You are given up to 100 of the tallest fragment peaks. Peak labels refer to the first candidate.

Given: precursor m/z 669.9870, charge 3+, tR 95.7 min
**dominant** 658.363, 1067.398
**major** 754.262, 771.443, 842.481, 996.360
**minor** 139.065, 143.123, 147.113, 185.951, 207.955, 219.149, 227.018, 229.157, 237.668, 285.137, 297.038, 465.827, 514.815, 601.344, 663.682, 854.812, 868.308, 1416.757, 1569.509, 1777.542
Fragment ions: 601.344 y_5; 658.363 y_6; 771.443 y_7; 842.481 y_8; 754.262 b_6; 868.308 b_8; 996.360 b_10; 1067.398 b_11
Peptide call: C(+39.99)SHWAEGGAGAVALGQAVQR
Certainty: doubtful
Precursor neutral mass: 2006.939 Da

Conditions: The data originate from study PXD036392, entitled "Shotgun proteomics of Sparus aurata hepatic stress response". Biological source: Sparus aurata. Enzyme used for proteolysis: trypsin. Acquisition instrument: Q Exactive.